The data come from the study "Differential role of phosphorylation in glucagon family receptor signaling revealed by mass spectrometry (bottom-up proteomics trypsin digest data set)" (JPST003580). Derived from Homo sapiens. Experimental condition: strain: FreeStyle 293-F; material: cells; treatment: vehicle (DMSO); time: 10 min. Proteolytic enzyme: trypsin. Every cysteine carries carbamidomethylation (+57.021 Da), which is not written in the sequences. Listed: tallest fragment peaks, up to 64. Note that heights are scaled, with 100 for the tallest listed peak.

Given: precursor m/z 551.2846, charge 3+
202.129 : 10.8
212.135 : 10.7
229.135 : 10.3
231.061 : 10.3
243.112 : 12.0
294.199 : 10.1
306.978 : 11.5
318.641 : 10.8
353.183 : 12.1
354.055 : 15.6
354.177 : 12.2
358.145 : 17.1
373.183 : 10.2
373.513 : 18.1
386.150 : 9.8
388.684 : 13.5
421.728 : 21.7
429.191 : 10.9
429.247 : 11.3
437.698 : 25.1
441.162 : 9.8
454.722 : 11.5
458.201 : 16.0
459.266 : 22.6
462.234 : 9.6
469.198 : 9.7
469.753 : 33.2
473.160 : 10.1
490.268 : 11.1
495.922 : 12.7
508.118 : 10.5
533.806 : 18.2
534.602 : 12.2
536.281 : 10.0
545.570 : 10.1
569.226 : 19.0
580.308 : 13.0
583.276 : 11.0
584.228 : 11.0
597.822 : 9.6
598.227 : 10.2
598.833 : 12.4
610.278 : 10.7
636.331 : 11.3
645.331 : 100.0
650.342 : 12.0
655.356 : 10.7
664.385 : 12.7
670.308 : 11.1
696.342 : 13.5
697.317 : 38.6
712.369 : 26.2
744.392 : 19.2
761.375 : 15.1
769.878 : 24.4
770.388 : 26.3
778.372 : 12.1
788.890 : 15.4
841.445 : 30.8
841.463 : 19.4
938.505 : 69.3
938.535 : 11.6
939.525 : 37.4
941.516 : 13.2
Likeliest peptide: LDDNQKPPVGEGLNR
Estimated confidence: 0.99
Calculated monoisotopic mass: 1650.8325 Da
Mass error: -0.3 ppm
Explained intensity: 44%
Bonds covered: 9 of 14
Protein: Nuclear pore complex protein Nup98-Nup96 (NUP98, P52948)
Location: 803-817
Measured neutral mass: 1650.832 Da
Residues whose order the peaks leave open: D3-N4, G10-E11, G12-R15
What each peak is: 231.061 is int. DD, 441.162 is b4-NH3, 454.722 is b8++, 459.266 is y4, 469.753 is y9++, 473.160 is int. DDNQ, 533.806 is y10++, 569.226 is b5-NH3, 597.822 is y11++, 645.331 is y6, 696.342 is b6-H2O, 697.317 is b6-NH3, 712.369 is y13++, 744.392 is y7, 761.375 is y14-NH3++, 769.878 is y14++, 841.445 is y8, 938.505 is y9